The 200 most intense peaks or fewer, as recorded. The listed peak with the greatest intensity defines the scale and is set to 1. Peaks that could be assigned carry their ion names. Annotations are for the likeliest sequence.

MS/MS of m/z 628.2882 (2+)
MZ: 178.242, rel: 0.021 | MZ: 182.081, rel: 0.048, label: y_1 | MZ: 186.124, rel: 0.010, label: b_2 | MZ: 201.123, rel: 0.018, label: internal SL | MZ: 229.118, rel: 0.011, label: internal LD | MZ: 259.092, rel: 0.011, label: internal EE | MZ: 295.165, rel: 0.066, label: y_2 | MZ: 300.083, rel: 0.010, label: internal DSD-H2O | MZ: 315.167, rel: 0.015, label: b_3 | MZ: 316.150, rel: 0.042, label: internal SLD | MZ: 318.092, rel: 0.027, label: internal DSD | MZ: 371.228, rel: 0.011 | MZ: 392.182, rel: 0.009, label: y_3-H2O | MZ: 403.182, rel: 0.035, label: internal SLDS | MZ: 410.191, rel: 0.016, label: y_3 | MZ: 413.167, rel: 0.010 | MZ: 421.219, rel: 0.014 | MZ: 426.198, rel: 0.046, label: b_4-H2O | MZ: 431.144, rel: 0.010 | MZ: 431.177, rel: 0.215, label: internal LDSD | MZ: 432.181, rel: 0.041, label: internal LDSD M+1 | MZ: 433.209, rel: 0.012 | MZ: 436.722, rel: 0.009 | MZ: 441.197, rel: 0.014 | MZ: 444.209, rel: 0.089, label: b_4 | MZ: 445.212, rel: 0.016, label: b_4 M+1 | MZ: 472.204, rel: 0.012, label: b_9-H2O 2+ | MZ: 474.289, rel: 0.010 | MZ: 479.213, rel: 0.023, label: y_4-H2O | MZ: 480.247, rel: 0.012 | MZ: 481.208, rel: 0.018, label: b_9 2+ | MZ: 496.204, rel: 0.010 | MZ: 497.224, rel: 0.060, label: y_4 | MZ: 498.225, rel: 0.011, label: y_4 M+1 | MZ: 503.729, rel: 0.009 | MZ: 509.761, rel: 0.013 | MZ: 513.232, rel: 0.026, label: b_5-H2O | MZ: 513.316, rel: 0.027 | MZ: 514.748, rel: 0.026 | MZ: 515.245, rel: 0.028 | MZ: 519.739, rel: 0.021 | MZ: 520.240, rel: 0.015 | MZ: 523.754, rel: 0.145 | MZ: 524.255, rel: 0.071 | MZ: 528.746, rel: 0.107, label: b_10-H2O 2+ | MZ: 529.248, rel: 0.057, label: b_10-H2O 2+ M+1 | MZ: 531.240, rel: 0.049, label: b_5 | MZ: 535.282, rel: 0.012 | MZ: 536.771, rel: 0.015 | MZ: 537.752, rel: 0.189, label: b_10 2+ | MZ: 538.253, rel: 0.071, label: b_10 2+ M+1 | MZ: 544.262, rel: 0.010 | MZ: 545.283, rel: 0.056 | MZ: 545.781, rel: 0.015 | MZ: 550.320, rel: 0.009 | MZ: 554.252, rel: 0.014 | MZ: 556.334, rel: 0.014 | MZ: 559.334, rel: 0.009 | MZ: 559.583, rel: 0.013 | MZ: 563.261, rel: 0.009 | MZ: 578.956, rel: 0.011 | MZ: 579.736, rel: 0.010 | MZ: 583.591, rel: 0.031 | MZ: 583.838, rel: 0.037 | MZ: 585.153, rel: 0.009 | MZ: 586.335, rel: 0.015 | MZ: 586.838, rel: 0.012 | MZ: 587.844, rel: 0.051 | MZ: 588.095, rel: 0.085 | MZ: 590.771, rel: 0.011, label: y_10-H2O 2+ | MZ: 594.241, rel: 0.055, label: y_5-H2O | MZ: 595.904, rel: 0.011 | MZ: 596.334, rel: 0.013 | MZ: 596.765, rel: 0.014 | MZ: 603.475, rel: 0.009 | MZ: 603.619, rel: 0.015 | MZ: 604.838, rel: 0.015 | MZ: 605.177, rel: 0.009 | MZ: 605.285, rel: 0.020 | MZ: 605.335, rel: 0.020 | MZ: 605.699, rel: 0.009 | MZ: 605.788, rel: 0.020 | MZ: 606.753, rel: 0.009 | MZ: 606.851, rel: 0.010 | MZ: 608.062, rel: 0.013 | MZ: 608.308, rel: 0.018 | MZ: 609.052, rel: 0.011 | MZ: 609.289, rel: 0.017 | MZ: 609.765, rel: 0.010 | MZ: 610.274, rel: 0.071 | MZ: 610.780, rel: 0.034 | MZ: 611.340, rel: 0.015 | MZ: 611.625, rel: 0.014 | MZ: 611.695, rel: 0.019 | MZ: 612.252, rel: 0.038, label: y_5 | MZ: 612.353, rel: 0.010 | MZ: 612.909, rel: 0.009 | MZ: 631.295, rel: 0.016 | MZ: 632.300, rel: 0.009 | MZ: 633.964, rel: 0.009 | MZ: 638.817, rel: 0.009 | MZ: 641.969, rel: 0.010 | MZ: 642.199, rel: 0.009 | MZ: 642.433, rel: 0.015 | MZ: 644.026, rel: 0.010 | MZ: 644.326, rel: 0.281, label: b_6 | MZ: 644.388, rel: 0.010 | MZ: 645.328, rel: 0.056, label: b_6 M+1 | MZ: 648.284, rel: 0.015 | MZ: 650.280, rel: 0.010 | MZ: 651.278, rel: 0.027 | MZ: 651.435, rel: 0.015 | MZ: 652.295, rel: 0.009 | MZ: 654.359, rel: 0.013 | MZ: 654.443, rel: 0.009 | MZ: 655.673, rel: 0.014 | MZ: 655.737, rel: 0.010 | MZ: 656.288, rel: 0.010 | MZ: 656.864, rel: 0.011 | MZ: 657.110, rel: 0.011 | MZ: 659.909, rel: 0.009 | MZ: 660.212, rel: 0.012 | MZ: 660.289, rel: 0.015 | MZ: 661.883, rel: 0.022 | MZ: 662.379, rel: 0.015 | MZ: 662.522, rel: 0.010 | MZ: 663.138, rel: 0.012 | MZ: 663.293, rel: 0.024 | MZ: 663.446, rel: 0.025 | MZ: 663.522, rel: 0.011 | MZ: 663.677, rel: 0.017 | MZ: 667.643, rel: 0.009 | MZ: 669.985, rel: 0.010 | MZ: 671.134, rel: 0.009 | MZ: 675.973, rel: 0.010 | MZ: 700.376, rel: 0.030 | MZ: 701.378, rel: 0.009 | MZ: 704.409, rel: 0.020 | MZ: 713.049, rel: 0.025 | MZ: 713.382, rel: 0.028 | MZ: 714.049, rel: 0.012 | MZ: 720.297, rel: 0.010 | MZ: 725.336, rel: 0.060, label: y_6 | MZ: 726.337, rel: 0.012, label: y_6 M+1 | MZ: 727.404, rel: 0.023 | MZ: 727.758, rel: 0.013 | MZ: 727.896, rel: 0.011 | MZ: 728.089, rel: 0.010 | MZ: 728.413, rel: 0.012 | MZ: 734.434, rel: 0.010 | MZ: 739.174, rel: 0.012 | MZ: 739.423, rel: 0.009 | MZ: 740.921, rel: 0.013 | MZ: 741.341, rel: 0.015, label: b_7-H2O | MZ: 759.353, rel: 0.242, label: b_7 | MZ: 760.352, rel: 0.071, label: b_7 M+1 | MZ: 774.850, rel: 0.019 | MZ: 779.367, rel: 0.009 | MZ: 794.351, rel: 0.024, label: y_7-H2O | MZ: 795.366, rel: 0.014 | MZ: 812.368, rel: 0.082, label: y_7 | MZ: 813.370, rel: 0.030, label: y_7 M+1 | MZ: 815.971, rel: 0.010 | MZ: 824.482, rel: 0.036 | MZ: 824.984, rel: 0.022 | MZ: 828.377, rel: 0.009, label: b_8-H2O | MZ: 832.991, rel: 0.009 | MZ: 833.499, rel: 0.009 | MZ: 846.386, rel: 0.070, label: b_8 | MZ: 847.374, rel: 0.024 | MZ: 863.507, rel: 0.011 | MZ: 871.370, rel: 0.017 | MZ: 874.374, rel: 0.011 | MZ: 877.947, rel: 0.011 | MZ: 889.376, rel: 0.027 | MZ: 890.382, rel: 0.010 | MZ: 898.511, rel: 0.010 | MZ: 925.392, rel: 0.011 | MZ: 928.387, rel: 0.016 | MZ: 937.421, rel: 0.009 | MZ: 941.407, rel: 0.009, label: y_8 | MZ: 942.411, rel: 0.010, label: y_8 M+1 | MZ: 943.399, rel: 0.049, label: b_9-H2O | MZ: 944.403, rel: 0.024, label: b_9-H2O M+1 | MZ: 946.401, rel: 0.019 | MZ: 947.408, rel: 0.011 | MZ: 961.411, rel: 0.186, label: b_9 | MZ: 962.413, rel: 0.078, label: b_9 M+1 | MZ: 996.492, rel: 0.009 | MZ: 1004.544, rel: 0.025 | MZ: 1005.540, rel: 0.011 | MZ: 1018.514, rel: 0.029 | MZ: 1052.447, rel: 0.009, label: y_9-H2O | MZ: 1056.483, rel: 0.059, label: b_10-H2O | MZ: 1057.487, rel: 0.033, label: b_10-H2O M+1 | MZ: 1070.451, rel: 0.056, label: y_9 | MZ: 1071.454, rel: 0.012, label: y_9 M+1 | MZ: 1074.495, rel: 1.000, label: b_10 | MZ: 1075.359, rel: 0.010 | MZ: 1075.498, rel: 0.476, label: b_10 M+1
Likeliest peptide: GKEESLDSDLY (99%)
Theoretical neutral mass: 1254.5616 Da
Mass error: +0.2 ppm
Backbone bonds with an ion: 9 of 10
Source protein: Platelet basic protein (PPBP, P02775)
Residues: 48-58
Observed mass: 1254.562 Da
Residues the ladder does not order: G1-K2

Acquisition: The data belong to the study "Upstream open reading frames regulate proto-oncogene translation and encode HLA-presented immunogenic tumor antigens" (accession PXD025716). Sample from Homo sapiens. Experimental condition: material: CD34-enriched hematopoietic progenitor cells from mobilized blood; clinical group: benign (no hematological malignancy); extract: HLA class I peptides (W6/32 immunoaffinity); method: nano-LC-MS/MS, Orbitrap Fusion Lumos, CID, positive. Note that the peptides were measured with no protease digestion. MS/MS fragmentation: CID.